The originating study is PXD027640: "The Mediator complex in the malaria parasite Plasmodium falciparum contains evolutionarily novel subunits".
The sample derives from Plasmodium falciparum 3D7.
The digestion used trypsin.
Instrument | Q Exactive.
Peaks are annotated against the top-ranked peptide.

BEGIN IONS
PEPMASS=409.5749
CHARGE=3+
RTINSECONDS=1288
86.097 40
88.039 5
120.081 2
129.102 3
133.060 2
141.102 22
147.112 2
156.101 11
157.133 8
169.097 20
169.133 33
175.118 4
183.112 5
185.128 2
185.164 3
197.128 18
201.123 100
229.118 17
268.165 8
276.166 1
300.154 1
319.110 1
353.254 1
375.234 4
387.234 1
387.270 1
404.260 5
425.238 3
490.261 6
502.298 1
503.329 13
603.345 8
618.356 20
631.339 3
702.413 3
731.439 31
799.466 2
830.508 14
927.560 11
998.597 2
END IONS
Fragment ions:
y1 +K 147.112
y3 +TR 404.260
y4 +V 503.329
y5 +D 618.356
y6 +I 731.439
y7 +V 830.508
y8 +P 927.560
y9 +A 998.597
b2 +DI 229.118
b3 +A 300.154
y1-H2O 129.102
y3-NH3 387.234
a1 88.039
a2 201.123
int. AP-CO 141.102
int. IA-CO 157.133
int. AP 169.097
int. PV-CO 169.133
int. IA 185.128
int. PV 197.128
int. APV 268.165
int. PVID 425.238
imm L/I 86.097
Hits:
1) DIAPVIDVTRK (confidence 99%)
Elemental formula: C54H95N15O17 | Error: -0.1 ppm | Bonds covered: 8 of 10 | Precursor neutral mass: 1225.703 Da | Residues whose order the peaks leave open: D1-I2, T9-R10